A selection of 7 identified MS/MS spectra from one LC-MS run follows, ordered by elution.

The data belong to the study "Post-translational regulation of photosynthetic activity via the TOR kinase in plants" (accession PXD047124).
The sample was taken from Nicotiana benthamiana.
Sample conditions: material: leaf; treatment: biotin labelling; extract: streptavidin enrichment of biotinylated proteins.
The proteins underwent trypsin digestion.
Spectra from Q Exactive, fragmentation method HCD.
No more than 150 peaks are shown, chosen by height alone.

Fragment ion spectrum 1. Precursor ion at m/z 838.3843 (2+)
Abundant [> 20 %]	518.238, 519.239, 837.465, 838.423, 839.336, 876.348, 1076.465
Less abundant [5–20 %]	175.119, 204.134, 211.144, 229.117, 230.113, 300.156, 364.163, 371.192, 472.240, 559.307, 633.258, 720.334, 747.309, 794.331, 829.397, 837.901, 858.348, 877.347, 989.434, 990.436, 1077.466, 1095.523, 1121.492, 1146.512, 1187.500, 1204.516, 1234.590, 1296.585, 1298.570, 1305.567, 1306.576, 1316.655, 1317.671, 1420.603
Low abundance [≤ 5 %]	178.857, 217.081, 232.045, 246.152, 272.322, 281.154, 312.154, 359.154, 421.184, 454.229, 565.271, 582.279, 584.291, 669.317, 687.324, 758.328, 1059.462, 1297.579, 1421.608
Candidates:
#1 AALDTQSLENDPGC(cam)GK (confidence 99%)
Monoisotopic mass: 1674.7519 Da
Explained intensity: 62%
Peak annotations:
204.134  y2
217.081  int DT
229.117  int LD
230.113  int TQ
300.156  int ALD
364.163  y3
371.192  b4
421.184  y4
454.229  b5-H2O
472.240  b5
518.238  y5
519.239  y5 M+1
582.279  b6-H2O
633.258  y6
669.317  b7-H2O
687.324  b7
747.309  y7
758.328  y14-H2O(2+)
858.348  y8-H2O
876.348  y8
877.347  y8 M+1
989.434  y9
990.436  y9 M+1
1076.465  y10
1077.466  y10 M+1
1187.500  y11-NH3
1204.516  y11
1305.567  y12
1306.576  y12 M+1
1420.603  y13
1421.608  y13 M+1

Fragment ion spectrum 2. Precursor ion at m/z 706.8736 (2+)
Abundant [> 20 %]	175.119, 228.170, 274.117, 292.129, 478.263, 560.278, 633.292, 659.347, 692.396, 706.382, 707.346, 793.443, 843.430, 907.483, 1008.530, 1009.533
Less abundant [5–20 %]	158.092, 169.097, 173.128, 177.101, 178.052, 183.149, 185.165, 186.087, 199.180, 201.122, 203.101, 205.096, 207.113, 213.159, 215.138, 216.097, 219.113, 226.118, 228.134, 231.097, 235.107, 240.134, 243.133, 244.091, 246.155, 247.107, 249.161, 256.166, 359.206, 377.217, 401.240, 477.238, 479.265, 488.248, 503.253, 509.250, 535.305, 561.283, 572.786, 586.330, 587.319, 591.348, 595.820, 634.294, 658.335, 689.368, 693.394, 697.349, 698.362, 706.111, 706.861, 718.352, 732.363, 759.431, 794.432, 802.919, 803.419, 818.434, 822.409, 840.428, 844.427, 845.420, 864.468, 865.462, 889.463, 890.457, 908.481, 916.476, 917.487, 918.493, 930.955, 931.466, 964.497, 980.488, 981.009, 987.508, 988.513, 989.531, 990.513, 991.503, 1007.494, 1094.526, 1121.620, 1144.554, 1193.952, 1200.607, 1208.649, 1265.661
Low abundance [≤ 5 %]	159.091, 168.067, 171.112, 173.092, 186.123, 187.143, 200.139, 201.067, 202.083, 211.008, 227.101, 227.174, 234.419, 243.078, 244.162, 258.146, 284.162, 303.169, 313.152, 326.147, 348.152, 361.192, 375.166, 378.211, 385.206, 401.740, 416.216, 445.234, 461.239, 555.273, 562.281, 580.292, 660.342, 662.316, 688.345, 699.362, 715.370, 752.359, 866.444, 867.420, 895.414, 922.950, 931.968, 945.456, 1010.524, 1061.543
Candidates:
#1 FGSLTNTTITTTR (confidence 99%)
Monoisotopic mass: 1411.7307 Da
Explained intensity: 44%
Peak annotations:
158.092  y1-NH3
173.128  int SL-CO
175.119  y1
177.101  a2
187.143  int LT-CO
201.122  int SL
203.101  int TT
205.096  b2
215.138  int LT
216.097  int TN
240.134  int GSL-H2O
258.146  int GSL
274.117  b3-H2O
292.129  b3
359.206  y3-H2O
377.217  y3
416.216  int SLTN
445.234  y8-H2O(2+)
461.239  y4-NH3
478.263  y4
479.265  y4 M+1
488.248  b5-H2O
591.348  y5
595.820  y11-H2O(2+)
692.396  y6
693.394  y6 M+1
698.362  parent-NH3(2+)
793.443  y7
822.409  b8
889.463  y8-H2O
890.457  y8-NH3
907.483  y8
908.481  y8 M+1
990.513  y9-H2O
991.503  y9-NH3
1008.530  y9
1009.533  y9 M+1
1121.620  y10
1208.649  y11
1265.661  y12

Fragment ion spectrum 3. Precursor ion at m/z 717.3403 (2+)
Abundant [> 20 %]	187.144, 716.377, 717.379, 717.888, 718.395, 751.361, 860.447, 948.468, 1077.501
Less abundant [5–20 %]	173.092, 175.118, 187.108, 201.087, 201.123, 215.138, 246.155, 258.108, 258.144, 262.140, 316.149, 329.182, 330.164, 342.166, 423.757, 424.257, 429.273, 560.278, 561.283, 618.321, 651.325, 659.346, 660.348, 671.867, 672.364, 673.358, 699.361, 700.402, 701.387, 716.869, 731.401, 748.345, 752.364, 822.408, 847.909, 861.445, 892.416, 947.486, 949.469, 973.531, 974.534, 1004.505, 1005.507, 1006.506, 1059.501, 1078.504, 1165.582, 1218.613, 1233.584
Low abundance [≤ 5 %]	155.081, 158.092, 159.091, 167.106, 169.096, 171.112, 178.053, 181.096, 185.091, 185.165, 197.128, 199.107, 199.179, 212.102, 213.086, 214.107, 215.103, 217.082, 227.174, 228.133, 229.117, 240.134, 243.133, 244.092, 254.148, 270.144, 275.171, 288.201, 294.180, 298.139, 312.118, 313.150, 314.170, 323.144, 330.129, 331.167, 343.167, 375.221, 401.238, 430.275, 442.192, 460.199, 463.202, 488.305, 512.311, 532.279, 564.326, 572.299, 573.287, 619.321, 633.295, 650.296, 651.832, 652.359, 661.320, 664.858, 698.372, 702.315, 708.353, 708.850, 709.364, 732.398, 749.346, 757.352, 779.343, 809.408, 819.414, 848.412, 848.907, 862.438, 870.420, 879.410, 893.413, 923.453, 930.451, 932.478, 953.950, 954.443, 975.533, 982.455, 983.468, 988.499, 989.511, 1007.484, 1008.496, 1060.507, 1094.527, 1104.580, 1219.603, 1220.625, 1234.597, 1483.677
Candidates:
#1 AEGVESLSEDELR (confidence 99%)
Monoisotopic mass: 1432.6682 Da
Explained intensity: 14%
Peak annotations:
158.092  y1-NH3
173.092  a2
175.118  y1
201.087  b2
258.108  b3
288.201  y2
532.279  y4
661.320  y5
748.345  y6
749.346  y6 M+1
930.451  y8-H2O
948.468  y8
949.469  y8 M+1
1059.501  y9-H2O
1060.507  y9-H2O M+1
1077.501  y9
1078.504  y9 M+1
1233.584  y11
1234.597  y11 M+1

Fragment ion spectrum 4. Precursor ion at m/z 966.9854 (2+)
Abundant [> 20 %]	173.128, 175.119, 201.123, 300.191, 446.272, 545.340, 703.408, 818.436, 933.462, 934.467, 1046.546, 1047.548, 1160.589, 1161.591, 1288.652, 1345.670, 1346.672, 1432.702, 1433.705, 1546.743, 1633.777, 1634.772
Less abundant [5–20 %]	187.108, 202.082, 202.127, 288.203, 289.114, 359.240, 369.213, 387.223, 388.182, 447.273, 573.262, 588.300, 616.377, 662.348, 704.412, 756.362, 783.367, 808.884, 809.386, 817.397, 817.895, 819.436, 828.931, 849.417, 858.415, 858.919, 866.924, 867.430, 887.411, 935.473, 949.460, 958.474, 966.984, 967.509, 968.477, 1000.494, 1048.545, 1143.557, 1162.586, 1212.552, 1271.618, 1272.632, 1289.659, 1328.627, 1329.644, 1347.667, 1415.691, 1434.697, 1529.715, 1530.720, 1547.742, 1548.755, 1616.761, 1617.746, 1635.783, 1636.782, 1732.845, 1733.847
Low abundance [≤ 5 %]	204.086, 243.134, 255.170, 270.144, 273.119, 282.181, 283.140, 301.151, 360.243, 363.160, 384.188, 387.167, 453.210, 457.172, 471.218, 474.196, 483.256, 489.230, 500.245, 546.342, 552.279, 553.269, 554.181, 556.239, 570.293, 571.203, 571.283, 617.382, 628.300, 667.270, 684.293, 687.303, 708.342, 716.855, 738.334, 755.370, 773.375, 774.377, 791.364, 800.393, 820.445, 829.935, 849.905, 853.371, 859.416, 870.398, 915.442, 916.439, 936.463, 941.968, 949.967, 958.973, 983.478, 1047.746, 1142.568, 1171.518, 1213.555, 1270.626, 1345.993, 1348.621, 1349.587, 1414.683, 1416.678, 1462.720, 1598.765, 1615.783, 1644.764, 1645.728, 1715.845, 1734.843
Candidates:
#1 TVVSNSGQNLDDSAVSALR (confidence 99%)
Monoisotopic mass: 1931.9548 Da
Explained intensity: 86%
Peak annotations:
173.128  a2
175.119  y1
187.108  int VS
201.123  b2
202.082  int SN
202.127  b2 M+1
273.119  int SGQ
282.181  b3-H2O
283.140  int VSN-H2O
288.203  y2
289.114  int SNS
300.191  b3
301.151  int VSN
359.240  y3
360.243  y3 M+1
369.213  b4-H2O
387.223  b4
388.182  int VSNS
446.272  y4
447.273  y4 M+1
471.218  int QNLD
483.256  b5-H2O
545.340  y5
546.342  y5 M+1
570.293  b6-H2O
588.300  b6
616.377  y6
617.382  y6 M+1
703.408  y7
704.412  y7 M+1
708.342  y14-NH3(2+)
716.855  y14(2+)
755.370  b8-H2O
773.375  b8
774.377  b8 M+1
808.884  y16-NH3(2+)
809.386  y16-NH3(2+) M+1
817.397  y16(2+)
817.895  y16(2+) M+1
818.436  y8
819.436  y8 M+1
820.445  y8 M+2
858.415  y17-NH3(2+)
858.919  y17-NH3(2+) M+1
859.416  y17-NH3(2+) M+2
866.924  y17(2+)
867.430  y17(2+) M+1
870.398  b9-NH3
933.462  y9
934.467  y9 M+1
935.473  y9 M+2
958.474  parent-NH3(2+)
958.973  parent-NH3(2+) M+1
966.984  parent(2+)
983.478  b10-NH3
1046.546  y10
1047.548  y10 M+1
1048.545  y10 M+2
1143.557  y11-NH3
1160.589  y11
1161.591  y11 M+1
1162.586  y11 M+2
1212.552  b12-H2O
1213.555  b12-H2O M+1
1270.626  y12-H2O
1271.618  y12-NH3
1272.632  y12-NH3 M+1
1288.652  y12
1289.659  y12 M+1
1345.670  y13
1346.672  y13 M+1
1347.667  y13 M+2
1414.683  y14-H2O
1415.691  y14-H2O M+1
1432.702  y14
1433.705  y14 M+1
1434.697  y14 M+2
1529.715  y15-NH3
1530.720  y15-NH3 M+1
1546.743  y15
1547.742  y15 M+1
1548.755  y15 M+2
1616.761  y16-NH3
1633.777  y16
1634.772  y16 M+1
1635.783  y16 M+2
1636.782  y16 M+3
1732.845  y17
1733.847  y17 M+1
1734.843  y17 M+2

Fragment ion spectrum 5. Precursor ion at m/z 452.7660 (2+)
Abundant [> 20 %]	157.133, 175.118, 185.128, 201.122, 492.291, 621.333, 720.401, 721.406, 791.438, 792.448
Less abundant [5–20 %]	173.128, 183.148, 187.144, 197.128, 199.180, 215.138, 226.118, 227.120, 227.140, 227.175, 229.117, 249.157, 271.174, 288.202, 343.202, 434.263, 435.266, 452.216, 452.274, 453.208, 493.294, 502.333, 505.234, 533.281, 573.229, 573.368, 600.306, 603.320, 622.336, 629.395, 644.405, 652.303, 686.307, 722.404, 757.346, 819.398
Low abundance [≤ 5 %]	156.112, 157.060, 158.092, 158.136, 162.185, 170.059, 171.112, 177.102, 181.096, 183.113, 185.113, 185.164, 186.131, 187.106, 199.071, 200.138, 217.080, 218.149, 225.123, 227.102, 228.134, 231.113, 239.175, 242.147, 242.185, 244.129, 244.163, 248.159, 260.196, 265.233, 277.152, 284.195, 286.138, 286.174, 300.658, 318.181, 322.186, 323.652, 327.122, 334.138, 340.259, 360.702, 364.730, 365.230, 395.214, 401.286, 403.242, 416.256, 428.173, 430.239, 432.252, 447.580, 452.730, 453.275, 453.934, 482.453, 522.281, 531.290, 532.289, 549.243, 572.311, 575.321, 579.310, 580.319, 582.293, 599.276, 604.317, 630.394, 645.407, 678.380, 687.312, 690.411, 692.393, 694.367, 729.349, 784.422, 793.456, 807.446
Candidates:
#1 LAVEGFIR (confidence 99%)
Monoisotopic mass: 903.5178 Da
Explained intensity: 58%
Peak annotations:
157.133  a2
158.092  y1-NH3
158.136  a2 M+1
171.112  int AV
175.118  y1
185.128  b2
186.131  b2 M+1
201.122  int VE-CO
229.117  int VE
271.174  y2-NH3
284.195  b3
286.138  int VEG
288.202  y2
318.181  int GFI
334.138  int EGF
360.702  y6(2+)
435.266  y3
492.291  y4
493.294  y4 M+1
603.320  y5-H2O
621.333  y5
622.336  y5 M+1
720.401  y6
721.406  y6 M+1
722.404  y6 M+2
791.438  y7
792.448  y7 M+1
793.456  y7 M+2

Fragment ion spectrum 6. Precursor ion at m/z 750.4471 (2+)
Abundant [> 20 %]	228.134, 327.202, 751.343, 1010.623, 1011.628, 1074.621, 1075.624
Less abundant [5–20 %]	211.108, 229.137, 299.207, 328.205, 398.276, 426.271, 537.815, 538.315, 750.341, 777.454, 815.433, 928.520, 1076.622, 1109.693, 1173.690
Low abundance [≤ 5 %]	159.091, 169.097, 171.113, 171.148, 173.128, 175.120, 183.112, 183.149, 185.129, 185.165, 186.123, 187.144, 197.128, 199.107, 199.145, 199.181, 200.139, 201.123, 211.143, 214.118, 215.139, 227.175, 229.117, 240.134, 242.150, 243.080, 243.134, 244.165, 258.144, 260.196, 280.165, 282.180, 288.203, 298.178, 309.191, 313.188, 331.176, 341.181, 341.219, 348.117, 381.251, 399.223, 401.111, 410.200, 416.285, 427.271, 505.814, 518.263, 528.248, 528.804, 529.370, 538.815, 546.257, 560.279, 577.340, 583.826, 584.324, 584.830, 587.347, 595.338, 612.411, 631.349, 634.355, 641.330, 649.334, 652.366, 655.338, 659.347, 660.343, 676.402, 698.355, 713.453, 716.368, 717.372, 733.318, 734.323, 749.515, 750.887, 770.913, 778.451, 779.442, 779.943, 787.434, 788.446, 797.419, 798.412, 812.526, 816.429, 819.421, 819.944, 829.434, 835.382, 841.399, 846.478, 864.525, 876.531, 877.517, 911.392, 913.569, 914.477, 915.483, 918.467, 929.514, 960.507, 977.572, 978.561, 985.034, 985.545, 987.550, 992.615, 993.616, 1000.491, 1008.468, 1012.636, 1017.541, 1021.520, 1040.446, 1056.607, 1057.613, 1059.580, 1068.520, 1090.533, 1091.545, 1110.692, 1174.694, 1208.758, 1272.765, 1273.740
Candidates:
#1 LNVVPTVTM(ox)LGVIK (confidence 99%)
Monoisotopic mass: 1498.8793 Da
Explained intensity: 73%
Peak annotations:
171.113  int LG
171.148  int VV-CO
173.128  int TV-CO
183.112  int TV-H2O
186.123  int NV-CO
197.128  int VP
199.107  int PT
199.145  int VV
200.139  a2
201.123  int TV
211.108  b2-NH3
214.118  int NV
228.134  b2
229.137  b2 M+1
260.196  y2
280.165  int VPT-H2O
298.178  int VPT
299.207  a3
309.191  b3-H2O
313.188  int NVV
327.202  b3
328.205  b3 M+1
398.276  y4-H2O
399.223  int PTVT
416.285  y4
426.271  b4
427.271  b4 M+1
505.814  y10-CH4SO(2+)
528.804  y10-H2O(2+)
529.370  y5
537.815  y10(2+)
538.315  y10(2+) M+1
538.815  y10(2+) M+2
546.257  int PTVTM(ox)
587.347  y11(2+)
612.411  y6-CH4SO
659.347  int PTVTM(ox)L
676.402  y6
713.453  y7-CH4SO
777.454  y7
778.451  y7 M+1
812.526  y8-CH4SO
913.569  y9-CH4SO
977.572  y9
1010.623  y10-CH4SO
1011.628  y10-CH4SO M+1
1012.636  y10-CH4SO M+2
1056.607  y10-H2O
1057.613  y10-H2O M+1
1074.621  y10
1075.624  y10 M+1
1076.622  y10 M+2
1109.693  y11-CH4SO
1110.692  y11-CH4SO M+1
1173.690  y11
1174.694  y11 M+1
1208.758  y12-CH4SO
1272.765  y12

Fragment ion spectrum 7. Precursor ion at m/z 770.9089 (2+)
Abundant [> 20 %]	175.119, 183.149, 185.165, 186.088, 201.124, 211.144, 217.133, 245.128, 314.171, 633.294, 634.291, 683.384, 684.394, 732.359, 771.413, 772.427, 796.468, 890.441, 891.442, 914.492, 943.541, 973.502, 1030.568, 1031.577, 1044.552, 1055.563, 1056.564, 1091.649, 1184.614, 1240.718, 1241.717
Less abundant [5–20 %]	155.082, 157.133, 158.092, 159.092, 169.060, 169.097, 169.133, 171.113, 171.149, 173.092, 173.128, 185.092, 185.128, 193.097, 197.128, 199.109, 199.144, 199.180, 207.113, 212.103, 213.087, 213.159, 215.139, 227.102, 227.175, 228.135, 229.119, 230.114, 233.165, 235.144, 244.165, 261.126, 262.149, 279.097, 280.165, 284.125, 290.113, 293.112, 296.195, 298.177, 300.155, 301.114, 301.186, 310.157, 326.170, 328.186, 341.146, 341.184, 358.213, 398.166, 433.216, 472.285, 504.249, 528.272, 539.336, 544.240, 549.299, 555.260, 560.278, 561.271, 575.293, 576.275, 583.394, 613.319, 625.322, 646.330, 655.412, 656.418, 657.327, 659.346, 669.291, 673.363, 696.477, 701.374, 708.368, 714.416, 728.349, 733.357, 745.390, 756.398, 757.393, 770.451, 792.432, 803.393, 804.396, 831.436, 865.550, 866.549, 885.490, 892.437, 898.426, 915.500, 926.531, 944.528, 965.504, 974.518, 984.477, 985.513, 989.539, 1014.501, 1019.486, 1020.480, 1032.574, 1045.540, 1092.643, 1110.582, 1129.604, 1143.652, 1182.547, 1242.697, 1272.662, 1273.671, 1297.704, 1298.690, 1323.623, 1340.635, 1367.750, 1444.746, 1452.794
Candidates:
#1 NADPLSFLPNPSLR (confidence 99%)
Monoisotopic mass: 1539.8045 Da
Explained intensity: 20%
Peak annotations:
158.092  a2
169.060  b2-NH3
175.119  y1
186.088  b2
280.165  int PLS-H2O
284.125  int ADP
298.177  int PLS
301.114  b3
326.170  int DPL
358.213  y3-NH3
398.166  b4
472.285  y4
683.384  y6
796.468  y7
943.541  y8
1030.568  y9
1031.577  y9 M+1
1032.574  y9 M+2
1143.652  y10